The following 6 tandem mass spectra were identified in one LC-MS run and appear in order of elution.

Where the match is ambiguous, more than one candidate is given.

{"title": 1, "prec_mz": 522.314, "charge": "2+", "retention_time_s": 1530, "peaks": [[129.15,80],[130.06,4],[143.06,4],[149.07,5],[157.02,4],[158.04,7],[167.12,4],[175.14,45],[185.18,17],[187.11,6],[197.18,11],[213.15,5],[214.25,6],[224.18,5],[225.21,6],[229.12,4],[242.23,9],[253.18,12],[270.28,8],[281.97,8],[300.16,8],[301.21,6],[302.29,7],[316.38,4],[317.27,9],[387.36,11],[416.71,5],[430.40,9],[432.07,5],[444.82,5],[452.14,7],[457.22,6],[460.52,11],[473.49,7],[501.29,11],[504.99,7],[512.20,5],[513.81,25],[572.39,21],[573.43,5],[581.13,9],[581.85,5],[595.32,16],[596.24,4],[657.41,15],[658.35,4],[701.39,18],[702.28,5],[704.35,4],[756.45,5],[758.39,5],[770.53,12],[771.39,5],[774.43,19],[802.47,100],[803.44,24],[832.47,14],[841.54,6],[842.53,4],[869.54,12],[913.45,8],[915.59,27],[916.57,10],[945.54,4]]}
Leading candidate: KITEAALAAR, very high, 99%
Cleavages seen: 8 of 9
Annotated peaks:
* 175.14 = y1 +R
* 317.27 = y3 +AA
* 430.40 = y4 +L
* 501.29 = y5 +A
* 572.39 = y6 +A
* 701.39 = y7 +E
* 802.47 = y8 +T
* 915.59 = y9 +I
* 242.23 = b2 +KI
* 869.54 = b9
* 158.04 = y1-NH3
* 229.12 = y2-NH3
* 300.16 = y3-NH3
* 224.18 = b2-H2O
* 225.21 = b2-NH3
* 214.25 = a2
* 770.53 = a8
* 841.54 = a9
* 573.43 = y6 M+1
* 702.28 = y7 M+1
* 803.44 = y8 M+1
* 916.57 = y9 M+1

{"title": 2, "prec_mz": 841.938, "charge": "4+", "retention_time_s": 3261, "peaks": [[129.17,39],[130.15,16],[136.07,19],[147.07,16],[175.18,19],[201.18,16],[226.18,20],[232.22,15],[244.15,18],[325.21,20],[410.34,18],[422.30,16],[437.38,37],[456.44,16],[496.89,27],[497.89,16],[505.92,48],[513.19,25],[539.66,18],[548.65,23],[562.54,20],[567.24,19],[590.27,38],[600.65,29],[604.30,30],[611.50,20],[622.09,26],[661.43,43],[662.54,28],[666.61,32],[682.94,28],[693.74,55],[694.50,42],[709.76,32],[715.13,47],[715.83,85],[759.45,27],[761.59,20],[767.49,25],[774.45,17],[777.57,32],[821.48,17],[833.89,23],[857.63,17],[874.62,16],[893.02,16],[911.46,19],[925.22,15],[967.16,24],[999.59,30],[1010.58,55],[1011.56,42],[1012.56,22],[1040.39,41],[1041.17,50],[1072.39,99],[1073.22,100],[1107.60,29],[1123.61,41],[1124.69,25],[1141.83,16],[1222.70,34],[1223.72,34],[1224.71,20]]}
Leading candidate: KQGPGVVTAGDIVPPAGVTVHNPDM[+15.9949]HIATLNDK, high, 90%
Cleavages seen: 12 of 32
Annotated peaks:
* 147.07 = y1 +K
* 590.27 = y5
* 661.43 = y6 +A
* 774.45 = y7 +I
* 456.44 = y8^2 +H
* 761.59 = y13^2
* 682.94 = y19^3
* 1072.39 = y20^2 +P
* 715.13 = y20^3
* 567.24 = b6
* 767.49 = b8 +VT
* 1010.58 = b11 +AGD
* 505.92 = b11^2
* 1123.61 = b12 +I
* 562.54 = b12^2
* 1222.70 = b13 +V
* 244.15 = y2-H2O
* 821.48 = b9-NH3
* 129.17 = y1-H2O or b2^2
* 1011.56 = b11 M+1
* 1124.69 = b12 M+1

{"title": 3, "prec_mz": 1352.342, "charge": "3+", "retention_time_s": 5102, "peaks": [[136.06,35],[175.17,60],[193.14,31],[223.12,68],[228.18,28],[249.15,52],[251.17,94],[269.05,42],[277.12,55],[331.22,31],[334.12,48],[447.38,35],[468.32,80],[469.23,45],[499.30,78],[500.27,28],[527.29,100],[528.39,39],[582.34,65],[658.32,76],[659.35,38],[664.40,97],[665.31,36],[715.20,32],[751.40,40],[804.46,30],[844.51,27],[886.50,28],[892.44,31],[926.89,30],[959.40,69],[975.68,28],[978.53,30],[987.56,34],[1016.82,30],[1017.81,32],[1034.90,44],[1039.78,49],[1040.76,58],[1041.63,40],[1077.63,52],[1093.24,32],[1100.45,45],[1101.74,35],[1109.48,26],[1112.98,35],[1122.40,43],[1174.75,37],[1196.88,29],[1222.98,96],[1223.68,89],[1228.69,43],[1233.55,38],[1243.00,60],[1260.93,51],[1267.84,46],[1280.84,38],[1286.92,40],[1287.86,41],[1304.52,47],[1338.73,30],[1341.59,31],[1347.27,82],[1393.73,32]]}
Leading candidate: YLLHMGQSGIGLPDESYFRDEQHAEILAGYPVHIAK, high, 90%
Cleavages seen: 8 of 35
Annotated peaks:
* 331.22 = y3 +IAK
* 468.32 = y4 +H
* 664.40 = y6 +PV
* 277.12 = b2 +YL
* 527.29 = b4 +LH
* 658.32 = b5 +M
* 987.56 = b9
* 1100.45 = b10 +I
* 1196.88 = b32^3
* 249.15 = a2
* 886.50 = b23-NH3^3 or b23-H2O^3
* 1222.98 = y21^2 or y33^3
* 136.06 = imm Y
* 528.39 = b4 M+1
* 659.35 = b5 M+1
* 665.31 = y6 M+1

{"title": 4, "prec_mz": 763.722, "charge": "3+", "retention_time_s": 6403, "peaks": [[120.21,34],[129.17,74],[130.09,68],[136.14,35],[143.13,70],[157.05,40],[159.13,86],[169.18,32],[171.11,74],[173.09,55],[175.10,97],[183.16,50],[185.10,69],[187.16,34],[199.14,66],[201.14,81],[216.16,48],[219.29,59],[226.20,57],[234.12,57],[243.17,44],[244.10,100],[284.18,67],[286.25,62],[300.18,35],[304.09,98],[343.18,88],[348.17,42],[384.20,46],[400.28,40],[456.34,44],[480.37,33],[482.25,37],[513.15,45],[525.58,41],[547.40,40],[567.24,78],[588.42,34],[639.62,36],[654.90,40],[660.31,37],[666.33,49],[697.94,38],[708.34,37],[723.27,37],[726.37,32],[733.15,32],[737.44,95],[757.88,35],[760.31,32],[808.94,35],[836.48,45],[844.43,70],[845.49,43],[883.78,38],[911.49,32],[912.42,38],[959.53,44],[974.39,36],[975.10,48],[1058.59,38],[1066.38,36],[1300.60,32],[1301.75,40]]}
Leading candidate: NEVFAEWINKVDALIQDER, very high, 99%
Cleavages seen: 8 of 18
Annotated peaks:
* 175.10 = y1 +R
* 304.09 = y2 +E
* 660.31 = y5 +IQD
* 844.43 = y7 +AL
* 959.53 = y8 +D
* 1300.60 = y11 +NKV
* 974.39 = y16^2
* 244.10 = b2 +NE
* 343.18 = b3 +V
* 666.33 = b11^2
* 723.27 = b12^2 +D
* 157.05 = y1-H2O
* 216.16 = a2
* 757.88 = parent-H2O^3
* 120.21 = imm F
* 159.13 = imm W
* 845.49 = y7 M+1

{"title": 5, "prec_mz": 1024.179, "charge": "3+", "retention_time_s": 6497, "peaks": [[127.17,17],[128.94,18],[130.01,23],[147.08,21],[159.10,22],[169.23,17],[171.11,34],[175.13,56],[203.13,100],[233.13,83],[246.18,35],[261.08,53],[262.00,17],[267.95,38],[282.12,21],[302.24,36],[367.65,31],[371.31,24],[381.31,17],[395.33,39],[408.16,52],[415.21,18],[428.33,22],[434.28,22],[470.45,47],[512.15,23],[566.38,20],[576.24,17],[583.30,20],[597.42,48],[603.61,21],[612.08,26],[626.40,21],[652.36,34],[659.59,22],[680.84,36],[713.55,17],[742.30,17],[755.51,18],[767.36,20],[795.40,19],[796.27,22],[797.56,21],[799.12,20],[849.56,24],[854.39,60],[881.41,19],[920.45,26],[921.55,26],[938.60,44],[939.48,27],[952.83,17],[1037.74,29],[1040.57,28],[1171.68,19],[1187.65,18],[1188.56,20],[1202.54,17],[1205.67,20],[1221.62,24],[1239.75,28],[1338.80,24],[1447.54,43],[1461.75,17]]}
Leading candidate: AMVPALLGQEASAVVSVPYFWSDQYDVK, very high, 99%
Cleavages seen: 15 of 27
Annotated peaks:
* 147.08 = y1 +K
* 246.18 = y2 +V
* 652.36 = y5 +QYD
* 767.36 = y6 +D
* 854.39 = y7 +S
* 1040.57 = y8 +W
* 1187.65 = y9 +F
* 1447.54 = y11 +PY
* 1188.56 = y21^2
* 203.13 = b2 +AM
* 302.24 = b3 +V
* 583.30 = b6 +PAL
* 881.41 = b9 +LGQ
* 1239.75 = b13
* 1338.80 = b14 +V
* 381.31 = b4-H2O
* 1221.62 = b13-H2O
* 175.13 = a2
* 159.10 = imm W

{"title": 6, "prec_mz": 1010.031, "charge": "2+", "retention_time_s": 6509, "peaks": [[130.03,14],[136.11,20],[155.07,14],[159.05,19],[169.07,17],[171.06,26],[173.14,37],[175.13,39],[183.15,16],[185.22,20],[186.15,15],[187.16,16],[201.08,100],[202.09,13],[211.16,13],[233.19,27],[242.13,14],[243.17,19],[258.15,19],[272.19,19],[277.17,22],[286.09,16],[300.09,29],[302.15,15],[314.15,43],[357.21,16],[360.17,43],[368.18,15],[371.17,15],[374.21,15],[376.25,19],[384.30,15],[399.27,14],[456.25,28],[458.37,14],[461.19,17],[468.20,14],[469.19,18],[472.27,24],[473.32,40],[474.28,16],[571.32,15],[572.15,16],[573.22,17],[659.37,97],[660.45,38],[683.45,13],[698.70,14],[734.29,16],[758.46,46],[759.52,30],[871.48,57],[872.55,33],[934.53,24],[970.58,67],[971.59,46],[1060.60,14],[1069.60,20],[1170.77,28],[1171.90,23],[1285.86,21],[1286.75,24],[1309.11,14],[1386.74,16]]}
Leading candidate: AELFDGTDTVVLVWLGQR, very high, 99%
Cleavages seen: 14 of 17
Annotated peaks:
* 175.13 = y1 +R
* 360.17 = y3 +GQ
* 473.32 = y4 +L
* 659.37 = y5 +W
* 758.46 = y6 +V
* 871.48 = y7 +L
* 970.58 = y8 +V
* 1069.60 = y9 +V
* 1170.77 = y10 +T
* 1285.86 = y11 +D
* 1386.74 = y12 +T
* 201.08 = b2 +AE
* 314.15 = b3 +L
* 461.19 = b4 +F
* 734.29 = b7 +DGT
* 456.25 = y4-NH3
* 183.15 = b2-H2O
* 173.14 = a2
* 286.09 = a3 or y2-NH3
* 159.05 = imm W
* 474.28 = y4 M+1
* 660.45 = y5 M+1
* 872.55 = y7 M+1
* 971.59 = y8 M+1
* 1171.90 = y10 M+1

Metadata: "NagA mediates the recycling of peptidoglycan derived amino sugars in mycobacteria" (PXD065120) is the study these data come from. The biological material was derived from Mycolicibacterium smegmatis. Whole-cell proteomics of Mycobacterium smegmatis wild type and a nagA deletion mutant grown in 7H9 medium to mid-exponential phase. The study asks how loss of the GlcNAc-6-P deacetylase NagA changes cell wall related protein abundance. Protein cleavage by trypsin. Data were collected on Orbitrap Fusion. Low-resolution MS/MS; allow 0.5 m/z on fragment masses.